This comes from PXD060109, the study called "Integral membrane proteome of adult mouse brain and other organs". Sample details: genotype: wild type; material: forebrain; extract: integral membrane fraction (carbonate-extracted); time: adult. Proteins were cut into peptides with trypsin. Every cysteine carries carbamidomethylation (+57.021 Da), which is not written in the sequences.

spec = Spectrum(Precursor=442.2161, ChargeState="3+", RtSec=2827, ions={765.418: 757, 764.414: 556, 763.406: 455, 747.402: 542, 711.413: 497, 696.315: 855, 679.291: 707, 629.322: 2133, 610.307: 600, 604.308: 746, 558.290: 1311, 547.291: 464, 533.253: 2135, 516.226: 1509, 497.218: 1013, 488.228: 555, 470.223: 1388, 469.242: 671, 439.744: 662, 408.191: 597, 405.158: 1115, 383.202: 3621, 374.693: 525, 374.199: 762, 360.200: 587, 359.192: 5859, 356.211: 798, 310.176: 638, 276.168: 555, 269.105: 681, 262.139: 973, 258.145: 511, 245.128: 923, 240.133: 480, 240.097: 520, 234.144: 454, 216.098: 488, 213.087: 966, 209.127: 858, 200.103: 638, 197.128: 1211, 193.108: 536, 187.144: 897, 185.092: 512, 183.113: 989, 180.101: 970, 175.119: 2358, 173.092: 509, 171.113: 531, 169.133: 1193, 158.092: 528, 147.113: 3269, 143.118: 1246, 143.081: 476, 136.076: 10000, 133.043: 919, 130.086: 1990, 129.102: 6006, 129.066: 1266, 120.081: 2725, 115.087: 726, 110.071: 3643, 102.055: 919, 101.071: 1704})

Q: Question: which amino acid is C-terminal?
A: K = lysine.

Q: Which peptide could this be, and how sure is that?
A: KCPFYAAQPDK
Posterior probability: 0.99

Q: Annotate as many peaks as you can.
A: 101.071 -> imm(Q), 115.087 -> internal AA-28, 120.081 -> imm(F), 129.102 -> y1-18, 130.086 -> y1-17, 133.043 -> imm(C(cam)), 136.076 -> imm(Y), 143.081 -> internal AA, 147.113 -> y1, 180.101 -> y3^2, 185.092 -> internal PD-28, 200.103 -> internal AQ, 213.087 -> internal PD, 245.128 -> internal PF, 262.139 -> y2, 359.192 -> y3, 405.158 -> internal CPF, 408.191 -> internal PFY, 469.242 -> y4-18, 516.226 -> b4-17, 533.253 -> b4, 558.290 -> y5, 629.322 -> y6, 679.291 -> b5-17, 696.315 -> b5

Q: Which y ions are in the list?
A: y1, y2, y3, y5 and y6.

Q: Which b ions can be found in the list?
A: b4 and b5.